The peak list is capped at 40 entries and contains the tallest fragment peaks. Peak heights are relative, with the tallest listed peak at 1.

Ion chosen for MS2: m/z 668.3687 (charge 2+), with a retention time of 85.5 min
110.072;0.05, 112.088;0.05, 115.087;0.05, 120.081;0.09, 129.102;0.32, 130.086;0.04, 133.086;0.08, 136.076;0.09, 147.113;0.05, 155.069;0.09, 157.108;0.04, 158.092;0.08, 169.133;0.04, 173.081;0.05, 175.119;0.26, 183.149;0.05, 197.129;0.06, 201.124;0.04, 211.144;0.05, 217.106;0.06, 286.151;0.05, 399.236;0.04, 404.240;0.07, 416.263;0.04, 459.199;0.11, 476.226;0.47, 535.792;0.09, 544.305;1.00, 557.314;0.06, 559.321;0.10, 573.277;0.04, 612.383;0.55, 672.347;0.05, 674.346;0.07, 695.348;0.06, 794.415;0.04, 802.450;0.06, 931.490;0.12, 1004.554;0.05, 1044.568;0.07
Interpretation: KYIEKDAALER
Certainty: 99%
Also possible: none close
Modifications: none
Mass error: +2.6 ppm
Matched intensity: 21%
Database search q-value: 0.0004
Precursor neutral mass: 1334.723 Da
Residues whose order the peaks leave open: K1-Y2, A7-E10
Fragment assignments: imm R-NH3 at 112.088, imm Y at 136.076, y1-H2O at 157.108, y1-NH3 at 158.092, y1 at 175.119, y2-H2O at 286.151, y3-H2O at 399.236, y5 at 559.321, y6 at 674.346, y7 at 802.450, y8 at 931.490, y9 at 1044.568

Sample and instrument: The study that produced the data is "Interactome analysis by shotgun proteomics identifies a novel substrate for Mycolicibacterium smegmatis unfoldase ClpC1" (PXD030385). Sampled organism(s): Mycolicibacterium smegmatis MC2 155. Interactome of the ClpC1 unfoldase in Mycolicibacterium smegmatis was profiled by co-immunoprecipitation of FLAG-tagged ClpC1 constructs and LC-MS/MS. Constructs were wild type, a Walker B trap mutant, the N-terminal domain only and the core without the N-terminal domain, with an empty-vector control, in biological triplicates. The sample: strain: MC2155; treatment: anti-FLAG co-immunoprecipitation. For digestion, trypsin was used. Acquisition instrument: Q Exactive.